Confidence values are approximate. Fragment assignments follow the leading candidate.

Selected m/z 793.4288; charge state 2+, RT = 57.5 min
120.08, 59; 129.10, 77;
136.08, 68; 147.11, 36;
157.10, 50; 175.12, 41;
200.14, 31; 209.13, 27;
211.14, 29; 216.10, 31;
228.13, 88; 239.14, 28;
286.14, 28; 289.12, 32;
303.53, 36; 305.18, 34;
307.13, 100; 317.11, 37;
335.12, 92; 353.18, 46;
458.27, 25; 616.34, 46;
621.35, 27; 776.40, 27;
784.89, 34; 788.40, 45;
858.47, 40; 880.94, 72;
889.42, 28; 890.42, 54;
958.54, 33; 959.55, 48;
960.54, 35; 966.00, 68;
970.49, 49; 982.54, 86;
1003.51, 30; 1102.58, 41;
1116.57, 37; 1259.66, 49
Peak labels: 129.10 -> a2 | 157.10 -> b2 | 175.12 -> y1 | 286.14 -> b3 | 788.40 -> y7 | 1116.57 -> y10
Candidate peptides:
1. GVELASQLGWIAEGR [0.90]
PTMs: none
Calculated monoisotopic mass: 1584.8260 Da
Precursor mass error: +10.7 ppm
Intensity explained: 15%
Cleavages seen: 5 of 14
Protein match: Aldo/keto reductase (KB449_23065, A0ABT6TM01)
Order not fixed by the main ion series: G1-V2, L4-A5, S6-L8, G9-G14

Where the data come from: The specimen is from Cohnella sp. Recorded for this sample: strain: 56 VKM B-36720; genome: JAZDQE000000000; material: culture supernatant (secretome); extract: in-gel tryptic digest. Enzyme: trypsin. Fragment spectra were generated by HCD and measured on Q Exactive HF.